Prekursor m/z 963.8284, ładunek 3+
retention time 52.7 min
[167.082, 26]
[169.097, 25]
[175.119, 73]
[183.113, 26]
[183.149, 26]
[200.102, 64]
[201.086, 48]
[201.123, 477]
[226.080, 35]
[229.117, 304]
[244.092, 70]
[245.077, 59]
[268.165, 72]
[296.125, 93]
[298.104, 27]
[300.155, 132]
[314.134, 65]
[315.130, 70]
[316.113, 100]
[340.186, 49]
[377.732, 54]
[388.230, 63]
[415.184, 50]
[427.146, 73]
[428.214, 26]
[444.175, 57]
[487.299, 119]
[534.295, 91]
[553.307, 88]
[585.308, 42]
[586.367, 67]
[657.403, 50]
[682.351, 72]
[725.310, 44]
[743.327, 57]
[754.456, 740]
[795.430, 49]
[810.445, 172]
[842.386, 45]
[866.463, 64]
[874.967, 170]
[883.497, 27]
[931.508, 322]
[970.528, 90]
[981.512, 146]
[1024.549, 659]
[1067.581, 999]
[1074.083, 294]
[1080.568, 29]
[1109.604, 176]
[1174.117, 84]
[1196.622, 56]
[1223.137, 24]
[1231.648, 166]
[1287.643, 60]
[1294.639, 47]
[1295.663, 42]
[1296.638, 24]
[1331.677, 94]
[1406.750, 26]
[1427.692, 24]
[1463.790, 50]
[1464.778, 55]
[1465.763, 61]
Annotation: {"169.10": "internal-PA", "175.12": "y1", "200.10": "internal-AQ", "201.09": "internal-EA", "201.12": "a2", "229.12": "b2", "244.09": "internal-QD", "245.08": "internal-DE", "268.17": "internal-GPL", "296.13": "internal-EPS-H2O", "298.10": "internal-DEA-H2O", "300.16": "b3", "314.13": "internal-EPS", "315.13": "internal-AQD", "316.11": "internal-DEA", "340.19": "internal-PLE", "377.73": "y8++", "388.23": "y4", "415.18": "internal-DEAV", "428.21": "b4", "444.18": "internal-AQDE", "487.30": "y5", "534.30": "y11++", "586.37": "y6", "657.40": "y7", "725.31": "b7-H2O", "743.33": "b7", "754.46": "y8", "810.45": "y16++", "842.39": "b8", "866.46": "y9-NH3", "874.97": "y17++", "883.50": "y9", "931.51": "y18++", "970.53": "y10", "1024.55": "y19++", "1067.58": "y11", "1074.08": "y20++", "1109.60": "y21++", "1174.12": "y22++", "1196.62": "y12", "1295.66": "y24++", "1406.75": "y14", "1463.79": "y15"}
Proposed peptide: DLAQDEAVWLERGPLEPSEPAVVAAAR
Certainty: high, 99%
Other contenders: none
Formula: C127H201N35O42; Calculated mass: 2888.4668 Da; Precursor error: -1.2 ppm; Bond coverage: 22 of 26; Source protein: DNA-3-methyladenine glycosylase (MPG, P29372); Taxon: Homo sapiens; Observed mass: 2888.463 Da; Order not shown by the fragments: D1-L2, P14-L15

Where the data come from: Source species: Homo sapiens. Digestion was done with trypsin. The technique used to fragment the peptides was HCD.